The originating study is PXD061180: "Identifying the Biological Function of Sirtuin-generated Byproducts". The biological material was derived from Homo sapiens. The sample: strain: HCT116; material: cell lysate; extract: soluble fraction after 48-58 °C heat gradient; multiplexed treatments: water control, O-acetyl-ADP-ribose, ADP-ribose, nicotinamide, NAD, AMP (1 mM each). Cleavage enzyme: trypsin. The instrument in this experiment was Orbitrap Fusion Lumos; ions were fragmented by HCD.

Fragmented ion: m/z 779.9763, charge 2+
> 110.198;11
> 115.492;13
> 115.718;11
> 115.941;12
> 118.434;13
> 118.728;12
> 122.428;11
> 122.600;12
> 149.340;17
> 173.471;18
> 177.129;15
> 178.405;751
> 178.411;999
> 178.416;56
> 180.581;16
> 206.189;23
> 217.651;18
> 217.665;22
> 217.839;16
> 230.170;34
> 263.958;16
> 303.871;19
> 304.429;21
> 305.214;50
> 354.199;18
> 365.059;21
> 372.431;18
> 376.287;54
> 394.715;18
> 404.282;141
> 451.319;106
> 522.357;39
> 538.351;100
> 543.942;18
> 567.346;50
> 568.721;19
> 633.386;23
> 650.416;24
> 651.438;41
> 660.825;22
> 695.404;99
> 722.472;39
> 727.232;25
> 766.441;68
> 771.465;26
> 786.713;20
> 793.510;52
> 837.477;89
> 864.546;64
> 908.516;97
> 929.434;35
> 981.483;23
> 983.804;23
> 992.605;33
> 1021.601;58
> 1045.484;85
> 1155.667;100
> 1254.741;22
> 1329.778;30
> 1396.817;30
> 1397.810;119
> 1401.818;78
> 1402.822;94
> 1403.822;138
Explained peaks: 451.319 = y1 +K[TMTpro], 538.351 = y2 +S, 651.438 = y3 +L, 722.472 = y4 +A, 793.510 = y5 +A, 864.546 = y6 +A, 992.605 = y7 +Q, 1155.667 = y8 +Y, 404.282 = b1 +[TMTpro]-V, 567.346 = b2 +Y, 695.404 = b3 +Q, 766.441 = b4 +A, 837.477 = b5 +A, 908.516 = b6 +A, 1021.601 = b7 +L, 376.287 = a1, 771.465 = precursor-NH3++, 305.214 = cleaved tag
Possible peptides:
  [TMTpro]-VYQAAALSK[TMTpro]: 99%
PTMs: a TMTpro tag on the N-terminus and a TMTpro tag on K9 | Elemental formula: C59[13C]14H121N13[15N]4O19 | Calculated mass: 1557.9376 Da | Precursor error: +0.3 ppm | Bonds covered: 8 of 8 | Protein match: Hypoxia up-regulated protein 1 (HYOU1, Q9Y4L1) | Location: 420-428 | Species: Homo sapiens | Neutral mass: 1557.938 Da | Specificity: one end was not made by the enzyme | Order taken from the database: none